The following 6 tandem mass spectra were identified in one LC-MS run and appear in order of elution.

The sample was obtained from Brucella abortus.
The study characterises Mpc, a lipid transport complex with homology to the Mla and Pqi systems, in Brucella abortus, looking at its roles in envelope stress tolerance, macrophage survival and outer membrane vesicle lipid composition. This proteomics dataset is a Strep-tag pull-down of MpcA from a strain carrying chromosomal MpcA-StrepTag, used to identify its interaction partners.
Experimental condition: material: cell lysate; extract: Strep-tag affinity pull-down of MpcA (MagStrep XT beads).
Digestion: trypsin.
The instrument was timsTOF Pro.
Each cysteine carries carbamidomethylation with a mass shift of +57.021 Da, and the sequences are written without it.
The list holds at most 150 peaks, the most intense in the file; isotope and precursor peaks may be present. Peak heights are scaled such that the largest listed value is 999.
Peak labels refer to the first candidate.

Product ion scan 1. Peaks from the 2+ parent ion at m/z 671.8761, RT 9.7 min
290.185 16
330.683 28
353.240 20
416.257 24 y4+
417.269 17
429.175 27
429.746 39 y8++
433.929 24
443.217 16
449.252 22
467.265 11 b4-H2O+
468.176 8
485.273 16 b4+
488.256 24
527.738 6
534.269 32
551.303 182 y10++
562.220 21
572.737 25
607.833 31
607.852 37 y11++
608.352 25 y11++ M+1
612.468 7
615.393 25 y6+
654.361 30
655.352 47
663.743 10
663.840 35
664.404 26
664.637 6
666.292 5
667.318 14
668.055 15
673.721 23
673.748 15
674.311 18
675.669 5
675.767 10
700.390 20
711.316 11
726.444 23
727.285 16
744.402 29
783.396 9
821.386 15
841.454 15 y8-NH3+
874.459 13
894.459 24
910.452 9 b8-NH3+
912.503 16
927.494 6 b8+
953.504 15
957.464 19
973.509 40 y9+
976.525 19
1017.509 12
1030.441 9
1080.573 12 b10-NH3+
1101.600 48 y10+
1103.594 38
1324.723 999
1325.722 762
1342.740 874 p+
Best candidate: QLKDNEAKAVAR
How sure: fairly confident
Calculated mass: 1341.7365 Da; Precursor mass error: +0.9 ppm; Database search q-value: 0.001; Residues the ladder does not order: N5-E6, A7-K8, A9-R12

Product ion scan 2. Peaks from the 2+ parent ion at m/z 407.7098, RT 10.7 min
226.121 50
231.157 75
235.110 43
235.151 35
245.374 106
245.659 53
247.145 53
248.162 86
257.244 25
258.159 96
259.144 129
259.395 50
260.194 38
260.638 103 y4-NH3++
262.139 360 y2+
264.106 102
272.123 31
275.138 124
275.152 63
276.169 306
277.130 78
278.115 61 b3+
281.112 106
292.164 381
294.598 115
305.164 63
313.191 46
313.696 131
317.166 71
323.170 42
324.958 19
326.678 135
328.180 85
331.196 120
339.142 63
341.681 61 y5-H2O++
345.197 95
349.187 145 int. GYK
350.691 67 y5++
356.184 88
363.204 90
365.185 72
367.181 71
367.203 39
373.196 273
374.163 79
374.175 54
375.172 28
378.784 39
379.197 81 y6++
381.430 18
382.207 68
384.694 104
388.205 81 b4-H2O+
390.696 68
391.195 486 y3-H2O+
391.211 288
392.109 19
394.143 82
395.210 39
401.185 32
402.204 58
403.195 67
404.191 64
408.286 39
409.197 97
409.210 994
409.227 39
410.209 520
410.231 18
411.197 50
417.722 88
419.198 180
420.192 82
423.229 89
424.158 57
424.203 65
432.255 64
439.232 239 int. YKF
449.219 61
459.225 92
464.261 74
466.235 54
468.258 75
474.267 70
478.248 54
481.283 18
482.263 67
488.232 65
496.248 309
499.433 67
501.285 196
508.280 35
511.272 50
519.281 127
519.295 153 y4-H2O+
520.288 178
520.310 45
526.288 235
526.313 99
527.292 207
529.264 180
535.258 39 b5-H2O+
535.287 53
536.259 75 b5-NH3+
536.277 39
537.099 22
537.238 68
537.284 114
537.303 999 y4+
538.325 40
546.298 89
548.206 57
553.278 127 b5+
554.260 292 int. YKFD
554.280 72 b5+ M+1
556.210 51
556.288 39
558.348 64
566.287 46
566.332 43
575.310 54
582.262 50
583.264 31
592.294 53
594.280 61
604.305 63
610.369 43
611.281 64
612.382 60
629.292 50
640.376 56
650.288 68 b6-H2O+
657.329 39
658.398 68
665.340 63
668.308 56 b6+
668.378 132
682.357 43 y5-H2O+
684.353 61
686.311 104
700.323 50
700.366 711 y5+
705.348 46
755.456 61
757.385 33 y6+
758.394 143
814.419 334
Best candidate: GGYKFDK
How sure: fairly confident
Calculated mass: 813.4021 Da; Precursor mass error: +3.6 ppm; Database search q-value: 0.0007; Residues the ladder does not order: K4-F5

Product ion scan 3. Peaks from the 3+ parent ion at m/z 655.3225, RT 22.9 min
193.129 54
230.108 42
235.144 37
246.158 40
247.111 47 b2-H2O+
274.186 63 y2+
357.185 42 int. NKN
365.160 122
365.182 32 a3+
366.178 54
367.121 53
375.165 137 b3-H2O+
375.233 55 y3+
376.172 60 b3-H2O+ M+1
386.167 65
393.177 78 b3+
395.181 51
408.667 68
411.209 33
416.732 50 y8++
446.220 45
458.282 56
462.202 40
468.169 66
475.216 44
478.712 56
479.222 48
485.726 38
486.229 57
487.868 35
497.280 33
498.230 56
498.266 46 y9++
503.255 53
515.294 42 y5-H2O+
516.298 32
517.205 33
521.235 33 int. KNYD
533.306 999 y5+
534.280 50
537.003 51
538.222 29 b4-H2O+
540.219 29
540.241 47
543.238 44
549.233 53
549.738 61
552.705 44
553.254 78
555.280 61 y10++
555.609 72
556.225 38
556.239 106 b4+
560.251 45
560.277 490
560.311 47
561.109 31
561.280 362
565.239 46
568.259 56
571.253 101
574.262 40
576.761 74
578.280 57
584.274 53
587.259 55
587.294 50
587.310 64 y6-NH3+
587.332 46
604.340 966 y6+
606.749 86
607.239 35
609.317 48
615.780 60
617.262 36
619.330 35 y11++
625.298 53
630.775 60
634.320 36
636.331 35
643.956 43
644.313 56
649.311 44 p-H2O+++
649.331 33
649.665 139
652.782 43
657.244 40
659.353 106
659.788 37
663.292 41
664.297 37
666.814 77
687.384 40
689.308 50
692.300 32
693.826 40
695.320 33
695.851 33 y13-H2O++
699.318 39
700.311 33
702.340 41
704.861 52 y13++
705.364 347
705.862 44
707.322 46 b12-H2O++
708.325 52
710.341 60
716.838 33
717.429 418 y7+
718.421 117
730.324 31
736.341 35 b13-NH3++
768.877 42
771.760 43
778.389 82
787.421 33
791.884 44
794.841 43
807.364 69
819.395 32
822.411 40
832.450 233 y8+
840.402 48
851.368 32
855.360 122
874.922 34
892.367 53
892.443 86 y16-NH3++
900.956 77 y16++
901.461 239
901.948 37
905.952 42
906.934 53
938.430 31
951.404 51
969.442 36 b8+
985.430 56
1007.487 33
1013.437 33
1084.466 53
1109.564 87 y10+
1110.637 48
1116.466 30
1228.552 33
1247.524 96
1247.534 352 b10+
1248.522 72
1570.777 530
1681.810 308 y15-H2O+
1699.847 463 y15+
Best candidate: YTQYGNKNYDLAGTTVR
How sure: confident
Calculated mass: 1962.9436 Da; Precursor mass error: +1.1 ppm; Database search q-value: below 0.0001; Residues the ladder does not order: G5-N6, G13-T14, V16-R17

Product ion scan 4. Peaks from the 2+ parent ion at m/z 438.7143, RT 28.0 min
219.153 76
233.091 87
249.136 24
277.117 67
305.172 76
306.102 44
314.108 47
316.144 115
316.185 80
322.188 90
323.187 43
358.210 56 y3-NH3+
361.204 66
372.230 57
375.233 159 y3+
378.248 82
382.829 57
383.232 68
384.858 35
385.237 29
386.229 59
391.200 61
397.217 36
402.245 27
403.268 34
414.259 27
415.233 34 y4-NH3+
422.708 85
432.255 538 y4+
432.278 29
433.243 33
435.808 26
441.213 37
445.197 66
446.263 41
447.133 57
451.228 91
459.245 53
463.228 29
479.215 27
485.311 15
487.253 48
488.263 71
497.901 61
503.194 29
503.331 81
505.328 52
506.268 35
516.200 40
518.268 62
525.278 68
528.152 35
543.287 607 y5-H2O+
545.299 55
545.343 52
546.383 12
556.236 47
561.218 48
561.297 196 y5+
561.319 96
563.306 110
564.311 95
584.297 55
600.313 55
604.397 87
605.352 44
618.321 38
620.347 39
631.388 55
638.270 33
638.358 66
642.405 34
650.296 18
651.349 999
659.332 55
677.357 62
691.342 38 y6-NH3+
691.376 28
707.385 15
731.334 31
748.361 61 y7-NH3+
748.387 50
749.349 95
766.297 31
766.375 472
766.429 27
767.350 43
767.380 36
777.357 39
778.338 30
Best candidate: [Gln->pyro-Glu]-QGFEGSLR
How sure: fairly confident
Calculated mass: 875.4137 Da; Precursor mass error: +0.4 ppm; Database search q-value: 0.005; Residues the ladder does not order: Q1-F3, S6-R8

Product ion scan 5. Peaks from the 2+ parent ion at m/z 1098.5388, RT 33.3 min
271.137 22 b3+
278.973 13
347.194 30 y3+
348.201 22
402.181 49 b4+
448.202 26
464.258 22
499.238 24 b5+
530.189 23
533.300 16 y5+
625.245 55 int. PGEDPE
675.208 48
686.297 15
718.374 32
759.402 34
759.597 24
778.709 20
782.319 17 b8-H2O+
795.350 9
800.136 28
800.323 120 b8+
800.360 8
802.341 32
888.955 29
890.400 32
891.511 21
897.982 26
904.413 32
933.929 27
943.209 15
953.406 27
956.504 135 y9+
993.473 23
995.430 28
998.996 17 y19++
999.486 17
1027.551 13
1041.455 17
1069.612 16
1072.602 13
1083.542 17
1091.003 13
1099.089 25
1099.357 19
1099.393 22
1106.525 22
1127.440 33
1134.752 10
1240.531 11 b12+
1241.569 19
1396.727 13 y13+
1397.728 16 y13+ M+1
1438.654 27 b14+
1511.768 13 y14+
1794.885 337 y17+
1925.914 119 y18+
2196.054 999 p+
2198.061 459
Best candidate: AQAMPGEDPETLPTPQSVAEK
How sure: fairly confident
Calculated mass: 2195.0416 Da; Precursor mass error: +9.8 ppm; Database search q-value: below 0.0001; Residues the ladder does not order: A1-Q2, G6-E7, P9-L12, P13-T14, P15-Q16, S17-V18, A19-K21

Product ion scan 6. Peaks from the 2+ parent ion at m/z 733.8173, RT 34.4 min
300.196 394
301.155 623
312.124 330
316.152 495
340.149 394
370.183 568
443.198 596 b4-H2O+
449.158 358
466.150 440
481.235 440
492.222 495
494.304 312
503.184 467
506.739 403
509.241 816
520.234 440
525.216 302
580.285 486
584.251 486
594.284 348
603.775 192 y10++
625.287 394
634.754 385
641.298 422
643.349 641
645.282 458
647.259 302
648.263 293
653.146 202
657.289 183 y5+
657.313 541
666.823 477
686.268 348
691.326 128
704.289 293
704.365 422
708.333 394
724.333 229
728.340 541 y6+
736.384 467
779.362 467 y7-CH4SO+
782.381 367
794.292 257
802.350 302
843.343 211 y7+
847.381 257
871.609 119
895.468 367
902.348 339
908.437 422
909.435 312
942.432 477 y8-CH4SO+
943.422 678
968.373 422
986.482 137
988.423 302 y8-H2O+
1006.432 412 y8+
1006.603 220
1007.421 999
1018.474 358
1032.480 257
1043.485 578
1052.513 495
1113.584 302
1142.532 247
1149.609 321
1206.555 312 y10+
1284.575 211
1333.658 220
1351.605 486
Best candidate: EMSIYDAAM[Oxidation]EYK
How sure: fairly confident
Calculated mass: 1465.6105 Da; Precursor mass error: +6.5 ppm; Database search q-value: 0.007; Residues the ladder does not order: E1-M2, S3-I4, A8-K12